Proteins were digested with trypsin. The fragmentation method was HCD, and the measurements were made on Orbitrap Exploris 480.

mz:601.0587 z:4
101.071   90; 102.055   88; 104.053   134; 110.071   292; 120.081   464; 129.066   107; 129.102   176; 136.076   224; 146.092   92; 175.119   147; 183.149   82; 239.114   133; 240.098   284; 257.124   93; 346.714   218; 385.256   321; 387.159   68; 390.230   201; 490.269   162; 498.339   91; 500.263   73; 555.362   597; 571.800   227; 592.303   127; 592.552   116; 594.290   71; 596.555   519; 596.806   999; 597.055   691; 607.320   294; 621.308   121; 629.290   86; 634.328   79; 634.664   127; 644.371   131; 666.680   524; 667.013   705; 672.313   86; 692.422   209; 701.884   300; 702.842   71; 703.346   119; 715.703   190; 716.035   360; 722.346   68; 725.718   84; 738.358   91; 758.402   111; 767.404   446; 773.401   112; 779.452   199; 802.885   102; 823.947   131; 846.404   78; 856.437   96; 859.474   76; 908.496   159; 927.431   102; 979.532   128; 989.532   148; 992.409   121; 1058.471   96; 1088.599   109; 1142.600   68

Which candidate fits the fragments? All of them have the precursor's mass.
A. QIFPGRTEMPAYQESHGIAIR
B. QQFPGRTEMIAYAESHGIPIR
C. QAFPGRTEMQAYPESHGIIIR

QQFPGRTEMIAYAESHGIPIR, choice B. b and y ions matched in the spectrum: 2 for A, 18 for B and 3 for C.

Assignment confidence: 0.99
Peak annotations: 596.806 prec-NH3++++, 667.013 y18+++ 13C, 597.055 prec-NH3++++ 13C, 555.362 y5, 666.680 y18+++, 596.555 prec-H2O++++, 120.081 immonium F, 716.035 y19+++ 13C, 385.256 y3, 607.320 y11++, 110.071 immonium H, 240.098 b2-NH3, 571.800 y10++, 136.076 immonium Y, 346.714 y6++, 692.422 y6, 390.230 y7++, 779.452 y7, 715.703 y19+++, 490.269 y9++, 908.496 y8, 175.119 y1, 104.053 immonium M, 239.114 b2-H2O, 979.532 y9, 634.664 y17+++ 13C, 621.308 b11-H2O++, 703.346 b12-H2O++ 13C, 802.885 b14-H2O++, 927.431 b8-NH3, 1058.471 b9-NH3, 257.124 b2, 738.358 b13-H2O++, 498.339 y4, 101.071 a1, 102.055 immonium E, 672.313 int(PGRTEM), 634.328 y17+++, 846.404 b15-H2O++, 500.263 y18++++, 702.842 b12-H2O++, 1142.600 y10